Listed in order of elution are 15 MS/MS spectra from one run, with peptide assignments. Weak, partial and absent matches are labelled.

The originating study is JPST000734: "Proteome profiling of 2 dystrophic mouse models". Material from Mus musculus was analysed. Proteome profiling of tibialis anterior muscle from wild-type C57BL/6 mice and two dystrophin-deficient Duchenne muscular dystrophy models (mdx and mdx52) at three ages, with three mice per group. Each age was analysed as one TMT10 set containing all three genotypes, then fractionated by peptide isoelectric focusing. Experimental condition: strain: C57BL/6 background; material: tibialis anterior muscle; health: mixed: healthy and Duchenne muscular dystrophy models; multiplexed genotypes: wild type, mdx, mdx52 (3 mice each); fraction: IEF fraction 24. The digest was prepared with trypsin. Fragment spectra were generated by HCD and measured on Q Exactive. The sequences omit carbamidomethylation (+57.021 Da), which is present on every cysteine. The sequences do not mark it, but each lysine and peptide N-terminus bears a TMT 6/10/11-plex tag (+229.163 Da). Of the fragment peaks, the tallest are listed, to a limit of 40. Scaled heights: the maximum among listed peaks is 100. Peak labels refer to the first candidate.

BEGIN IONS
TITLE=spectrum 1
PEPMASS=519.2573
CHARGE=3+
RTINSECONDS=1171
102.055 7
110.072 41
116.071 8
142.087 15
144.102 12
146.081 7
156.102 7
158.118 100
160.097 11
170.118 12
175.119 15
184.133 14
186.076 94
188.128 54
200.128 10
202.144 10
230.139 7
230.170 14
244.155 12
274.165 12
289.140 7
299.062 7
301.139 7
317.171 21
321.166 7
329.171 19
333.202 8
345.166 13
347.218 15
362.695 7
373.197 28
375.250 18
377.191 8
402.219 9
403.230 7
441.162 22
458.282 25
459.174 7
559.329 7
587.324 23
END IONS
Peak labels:
175.119 y1
403.230 y3
458.282 b2
587.324 b3
362.695 b4++
559.329 a3
102.055 imm E
110.072 imm H
230.170 cleaved tag
Possible sequences:
1. IDEHANEDVER: 50%

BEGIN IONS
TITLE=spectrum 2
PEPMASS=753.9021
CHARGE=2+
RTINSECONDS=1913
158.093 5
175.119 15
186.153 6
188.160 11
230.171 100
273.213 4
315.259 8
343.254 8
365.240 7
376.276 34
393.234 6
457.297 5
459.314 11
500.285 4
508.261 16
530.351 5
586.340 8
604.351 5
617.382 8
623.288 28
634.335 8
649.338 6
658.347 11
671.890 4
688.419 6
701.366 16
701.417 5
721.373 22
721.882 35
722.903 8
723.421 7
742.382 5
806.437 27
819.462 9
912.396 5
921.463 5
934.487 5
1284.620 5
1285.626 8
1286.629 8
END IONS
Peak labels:
175.119 y1
806.437 y8
921.463 y9
343.254 b1
457.297 b2
586.340 b3
701.366 b4
158.093 y1-NH3
315.259 a1
230.171 cleaved tag
Possible sequences:
1. INEN(+0.98)TGSVSVTR: 80%

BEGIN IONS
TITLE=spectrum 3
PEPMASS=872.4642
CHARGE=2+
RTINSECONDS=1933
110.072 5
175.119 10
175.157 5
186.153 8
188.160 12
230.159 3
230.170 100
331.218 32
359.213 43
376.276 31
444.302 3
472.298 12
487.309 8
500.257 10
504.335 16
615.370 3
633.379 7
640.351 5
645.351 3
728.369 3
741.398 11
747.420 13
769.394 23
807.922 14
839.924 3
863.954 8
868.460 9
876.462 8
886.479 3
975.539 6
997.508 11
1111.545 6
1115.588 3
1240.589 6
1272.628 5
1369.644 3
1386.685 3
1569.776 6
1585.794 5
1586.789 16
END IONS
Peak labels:
376.276 y1
504.335 y2
633.379 y3
747.420 y4
876.462 y5
975.539 y6
1272.628 y9
359.213 b1
472.298 b2
640.351 b4
769.394 b5
868.460 b6
997.508 b7
1111.545 b8
1240.589 b9
487.309 y2-NH3
615.370 y3-H2O
331.218 a1
444.302 a2
741.398 a5
863.954 precursor-NH3++
230.170 cleaved tag
Possible sequences:
1. ELE(-18.01)GEVENEQK: 80%
2. ELEGE(-18.01)VENEQK: 10%
Same sequence; the site is what is uncertain.

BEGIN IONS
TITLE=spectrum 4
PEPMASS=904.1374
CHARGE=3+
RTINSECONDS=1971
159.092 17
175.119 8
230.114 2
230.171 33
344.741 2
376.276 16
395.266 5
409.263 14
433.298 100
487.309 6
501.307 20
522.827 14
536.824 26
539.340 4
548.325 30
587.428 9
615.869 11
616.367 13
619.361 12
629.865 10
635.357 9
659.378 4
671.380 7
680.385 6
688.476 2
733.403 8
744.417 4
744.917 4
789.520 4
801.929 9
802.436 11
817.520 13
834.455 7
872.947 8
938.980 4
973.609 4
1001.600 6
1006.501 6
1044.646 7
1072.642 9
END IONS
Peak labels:
376.276 y1
433.298 y2
548.325 y3
619.361 y4
733.403 y5
834.455 y6
1006.501 y8
587.428 b1
688.476 b2
344.741 b2++
817.520 b3
409.263 b3++
1001.600 b5
501.307 b5++
1072.642 b6
536.824 b6++
629.865 b7++
680.385 b8++
744.417 b9++
801.929 b10++
671.380 b8-H2O++
789.520 a3
973.609 a5
1044.646 a6
230.114 int. TQ
159.092 imm W
230.171 cleaved tag
744.917 b9++ iso1
802.436 b10++ iso1
Possible sequences:
1. KTEPSAWTQDTGDTNAN(+0.98)GK as its M+1 isotope: 90%

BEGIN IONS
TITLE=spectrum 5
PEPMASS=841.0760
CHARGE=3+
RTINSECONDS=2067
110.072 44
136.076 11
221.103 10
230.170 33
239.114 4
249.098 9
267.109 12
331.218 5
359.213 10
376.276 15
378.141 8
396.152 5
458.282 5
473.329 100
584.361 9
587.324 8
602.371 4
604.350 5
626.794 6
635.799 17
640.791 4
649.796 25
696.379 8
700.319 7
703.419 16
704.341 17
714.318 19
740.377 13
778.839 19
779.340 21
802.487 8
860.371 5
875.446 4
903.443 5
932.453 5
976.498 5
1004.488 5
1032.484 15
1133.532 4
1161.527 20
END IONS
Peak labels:
376.276 y1
473.329 y2
602.371 y3
703.419 y4
802.487 y5
359.213 b1
458.282 b2
587.324 b3
740.377 b4
903.443 b5
1032.484 b6
1161.527 b7
649.796 b8++
714.318 b9++
778.839 b10++
860.371 b11++
584.361 y3-H2O
640.791 b8-H2O++
331.218 a1
875.446 a5
1004.488 a6
1133.532 a7
239.114 int. EH-CO
249.098 int. EH-H2O
267.109 int. EH
378.141 int. EEH-H2O
396.152 int. EEH
110.072 imm H
136.076 imm Y
230.170 cleaved tag
779.340 b10++ iso1
Possible sequences:
1. EVEH(+15.99)YEEHEEYVTEPK: 90%

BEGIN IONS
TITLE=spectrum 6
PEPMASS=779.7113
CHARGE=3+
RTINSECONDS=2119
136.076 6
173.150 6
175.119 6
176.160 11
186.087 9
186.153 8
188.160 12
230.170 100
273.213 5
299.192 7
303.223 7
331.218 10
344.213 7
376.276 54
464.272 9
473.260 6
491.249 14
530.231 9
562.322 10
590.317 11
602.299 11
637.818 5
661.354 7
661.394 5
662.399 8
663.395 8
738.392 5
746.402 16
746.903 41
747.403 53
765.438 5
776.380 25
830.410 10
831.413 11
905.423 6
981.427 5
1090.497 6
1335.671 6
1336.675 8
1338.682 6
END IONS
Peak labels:
602.299 y8++
637.818 y9++
331.218 b1
491.249 b2
590.317 b3
661.354 b4
776.380 b5
905.423 b6
303.223 a1
562.322 a3
230.170 cleaved tag
Possible sequences:
1. TCVADESAANCDKSLHT: 99%

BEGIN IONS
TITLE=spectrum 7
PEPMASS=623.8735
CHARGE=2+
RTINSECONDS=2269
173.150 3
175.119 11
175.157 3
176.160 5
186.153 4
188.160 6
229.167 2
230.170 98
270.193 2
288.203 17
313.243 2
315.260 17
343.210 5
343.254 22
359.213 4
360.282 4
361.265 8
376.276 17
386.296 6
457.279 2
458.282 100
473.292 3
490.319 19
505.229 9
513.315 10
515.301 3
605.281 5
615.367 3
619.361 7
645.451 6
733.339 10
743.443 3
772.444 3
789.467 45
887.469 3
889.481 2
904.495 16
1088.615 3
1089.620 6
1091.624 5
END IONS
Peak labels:
376.276 y1
490.319 y2
619.361 y3
789.467 y5
904.495 y6
343.254 b1
458.282 b2
515.301 b3
473.292 y2-NH3
772.444 y5-NH3
887.469 y6-NH3
315.260 a1
615.367 precursor-NH3++
230.170 cleaved tag
Possible sequences:
1. LN(+0.98)GLENK: 99%

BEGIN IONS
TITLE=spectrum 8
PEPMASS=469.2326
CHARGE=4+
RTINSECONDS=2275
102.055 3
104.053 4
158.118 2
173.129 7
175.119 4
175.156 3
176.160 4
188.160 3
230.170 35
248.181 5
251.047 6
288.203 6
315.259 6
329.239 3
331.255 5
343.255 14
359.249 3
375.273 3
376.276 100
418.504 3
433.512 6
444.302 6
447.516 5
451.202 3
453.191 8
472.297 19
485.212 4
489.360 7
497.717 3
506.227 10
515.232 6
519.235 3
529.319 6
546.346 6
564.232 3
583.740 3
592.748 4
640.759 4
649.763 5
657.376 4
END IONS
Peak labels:
376.276 y1
489.360 y2
343.255 b1
472.297 b2
529.319 b3
657.376 b4
359.249 y1-NH3
315.259 a1
444.302 a2
102.055 imm E
104.053 imm M
230.170 cleaved tag
Possible sequences:
1. LEGQMGEDGNSIK plus a calcium ion in place of two protons (+37.947 Da), site not determined: 90%

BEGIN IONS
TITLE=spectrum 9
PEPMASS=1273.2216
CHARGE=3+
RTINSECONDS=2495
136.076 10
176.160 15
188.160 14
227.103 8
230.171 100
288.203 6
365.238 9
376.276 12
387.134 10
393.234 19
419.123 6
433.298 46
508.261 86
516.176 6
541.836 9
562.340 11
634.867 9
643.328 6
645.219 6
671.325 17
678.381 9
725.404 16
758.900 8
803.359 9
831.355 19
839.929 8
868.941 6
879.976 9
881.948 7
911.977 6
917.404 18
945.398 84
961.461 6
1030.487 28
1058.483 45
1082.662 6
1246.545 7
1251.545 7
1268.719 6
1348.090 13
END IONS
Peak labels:
376.276 y1
433.298 y2
562.340 y3
725.404 y4
1082.662 y5
541.836 y5++
1268.719 y7
634.867 y7++
678.381 y8++
839.929 y10++
393.234 b1
508.261 b2
671.325 b3
831.355 b4
945.398 b5
1058.483 b6
365.238 a1
643.328 a3
803.359 a4
917.404 a5
1030.487 a6
227.103 int. PE
387.134 int. PEC
419.123 int. ECE
516.176 int. PECE
645.219 int. PECEE
136.076 imm Y
230.171 cleaved tag
Possible sequences:
1. YDYCNIPECEEECM(+15.99)YCSGEKYEGK as its M+1 isotope: 85%
2. YDYCNIP(+15.99)ECEEECMYCSGEKYEGK as its M+1 isotope: 15%
Same sequence; the site is what is uncertain.

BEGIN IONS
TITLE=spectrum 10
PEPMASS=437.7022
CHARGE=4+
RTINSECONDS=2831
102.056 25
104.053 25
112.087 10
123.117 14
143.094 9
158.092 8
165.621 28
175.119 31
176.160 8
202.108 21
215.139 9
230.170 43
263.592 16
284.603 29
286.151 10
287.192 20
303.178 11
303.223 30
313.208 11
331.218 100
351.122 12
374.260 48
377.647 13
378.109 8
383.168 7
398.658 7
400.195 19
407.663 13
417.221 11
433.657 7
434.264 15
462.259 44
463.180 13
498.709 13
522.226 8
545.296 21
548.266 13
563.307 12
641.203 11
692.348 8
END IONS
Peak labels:
175.119 y1
303.178 y2
417.221 y3
548.266 y4
351.122 y5++
407.663 y6++
331.218 b1
462.259 b2
563.307 b3
692.348 b4
158.092 y1-NH3
286.151 y2-NH3
400.195 y3-NH3
398.658 y6-H2O++
463.180 y7-H2O++
545.296 b3-H2O
303.223 a1
434.264 a2
102.056 imm E
104.053 imm M
112.087 imm R-NH3
230.170 cleaved tag
Possible sequences:
1. TMTELEIDMNQR, carrying a calcium ion in place of two protons (+37.947 Da) at an undetermined site: 90%

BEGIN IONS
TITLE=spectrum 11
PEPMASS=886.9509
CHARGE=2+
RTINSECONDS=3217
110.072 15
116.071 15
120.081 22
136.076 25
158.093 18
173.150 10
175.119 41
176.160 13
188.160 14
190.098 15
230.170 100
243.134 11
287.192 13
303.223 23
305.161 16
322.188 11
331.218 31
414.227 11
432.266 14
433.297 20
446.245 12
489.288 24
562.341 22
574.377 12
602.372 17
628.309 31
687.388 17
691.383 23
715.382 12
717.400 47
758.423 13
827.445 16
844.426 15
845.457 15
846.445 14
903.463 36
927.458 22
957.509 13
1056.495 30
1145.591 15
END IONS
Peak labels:
175.119 y1
322.188 y2
628.309 y4
927.458 y7
1056.495 y8
331.218 b1
432.266 b2
489.288 b3
602.372 b4
717.400 b5
846.445 b6
903.463 b7
1145.591 b9
158.093 y1-NH3
305.161 y2-NH3
303.223 a1
574.377 a4
243.134 int. LE
120.081 imm F
136.076 imm Y
230.170 cleaved tag
Possible sequences:
1. TTGLDEGLEYE(+14.02)FR: 85%

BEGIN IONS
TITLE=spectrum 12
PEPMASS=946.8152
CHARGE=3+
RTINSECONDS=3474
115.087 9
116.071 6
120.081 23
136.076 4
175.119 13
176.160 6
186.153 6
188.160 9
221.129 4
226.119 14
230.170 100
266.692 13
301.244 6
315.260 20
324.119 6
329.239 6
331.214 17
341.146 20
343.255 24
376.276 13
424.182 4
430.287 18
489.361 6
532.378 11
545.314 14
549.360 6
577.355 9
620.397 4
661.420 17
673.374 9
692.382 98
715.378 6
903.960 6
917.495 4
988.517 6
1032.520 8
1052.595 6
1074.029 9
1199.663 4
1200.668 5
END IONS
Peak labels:
175.119 y1
532.378 y2
266.692 y2++
661.420 y3
331.214 y3++
1052.595 y6
1199.663 y7
715.378 y9++
903.960 y12++
1074.029 y15++
343.255 b1
430.287 b2
577.355 b3
692.382 b4
917.495 b6
1032.520 b7
315.260 a1
549.360 a3
226.119 int. PQ
341.146 int. DPQ
120.081 imm F
136.076 imm Y
230.170 cleaved tag
1200.668 y7 iso1
Possible sequences:
1. ISFDPQDTFESE(+14.02)FYLDEKR: 75%
2. ISFDPQDTFE(+14.02)SEFYLDEKR: 15%
Same sequence; the site is what is uncertain.

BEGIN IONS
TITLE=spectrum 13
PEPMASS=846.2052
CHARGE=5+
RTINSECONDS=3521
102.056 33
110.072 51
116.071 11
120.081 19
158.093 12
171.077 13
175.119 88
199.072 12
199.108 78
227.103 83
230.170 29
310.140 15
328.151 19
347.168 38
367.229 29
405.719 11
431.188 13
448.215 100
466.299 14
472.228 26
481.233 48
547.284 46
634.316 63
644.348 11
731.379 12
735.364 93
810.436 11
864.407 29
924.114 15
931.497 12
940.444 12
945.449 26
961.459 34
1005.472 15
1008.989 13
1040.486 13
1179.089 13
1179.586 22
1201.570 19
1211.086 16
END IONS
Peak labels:
175.119 y1
347.168 y3
448.215 y4
547.284 y5
634.316 y6
735.364 y7
864.407 y8
961.459 y9
481.233 y9++
367.229 b1
466.299 b2
810.436 b6
405.719 b6++
1201.570 b9
940.444 b14++
1040.486 b16++
1211.086 b19++
945.449 b22+++
158.093 y1-NH3
431.188 y4-NH3
472.228 y9-H2O++
199.108 int. EP-CO
227.103 int. EP
310.140 int. PET-H2O
328.151 int. PET
102.056 imm E
110.072 imm H
120.081 imm F
230.170 cleaved tag
Possible sequences:
1. HVGSAEFEDM(+15.99)RDFLEALLDHFEITSEPETSVTGDR as its M+2 isotope: 90%

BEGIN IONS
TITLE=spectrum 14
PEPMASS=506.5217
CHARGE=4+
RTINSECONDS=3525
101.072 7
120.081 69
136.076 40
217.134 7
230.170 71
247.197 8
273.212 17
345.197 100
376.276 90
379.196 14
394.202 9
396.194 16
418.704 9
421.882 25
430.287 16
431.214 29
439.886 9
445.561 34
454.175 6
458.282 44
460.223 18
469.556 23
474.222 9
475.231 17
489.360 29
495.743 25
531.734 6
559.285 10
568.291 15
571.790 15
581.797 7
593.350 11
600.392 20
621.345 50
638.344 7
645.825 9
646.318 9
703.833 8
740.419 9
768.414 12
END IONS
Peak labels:
376.276 y1
489.360 y2
571.790 y7++
345.197 b1
458.282 b2
621.345 b3
768.414 b4
600.392 y3-NH3
430.287 a2
593.350 a3
740.419 a4
101.072 imm Q
120.081 imm F
136.076 imm Y
230.170 cleaved tag
Possible sequences:
1. DIYFLPFQDQLK + a calcium ion in place of two protons (+37.947 Da) (site open): 90%

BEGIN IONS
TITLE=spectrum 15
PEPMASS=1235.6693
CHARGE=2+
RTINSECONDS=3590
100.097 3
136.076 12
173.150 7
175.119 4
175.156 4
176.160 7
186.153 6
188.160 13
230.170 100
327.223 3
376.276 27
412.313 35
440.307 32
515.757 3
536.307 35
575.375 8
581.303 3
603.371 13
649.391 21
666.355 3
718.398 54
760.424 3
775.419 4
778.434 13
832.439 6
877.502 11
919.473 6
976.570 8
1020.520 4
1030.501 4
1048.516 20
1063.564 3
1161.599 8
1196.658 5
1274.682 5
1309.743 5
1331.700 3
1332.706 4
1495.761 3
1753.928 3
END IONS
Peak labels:
376.276 y1
536.307 y2
649.391 y3
778.434 y4
877.502 y5
976.570 y6
1196.658 y8
1309.743 y9
327.223 b1
440.307 b2
603.371 b3
718.398 b4
775.419 b5
832.439 b6
919.473 b7
1048.516 b8
1161.599 b9
1274.682 b10
1331.700 b11
760.424 y4-H2O
1063.564 y17-H2O++
1030.501 b8-H2O
412.313 a2
575.375 a3
1020.520 a8
136.076 imm Y
230.170 cleaved tag
1332.706 b11 iso1
Possible sequences:
1. PIYDGGSEILGYVVEICK: 99%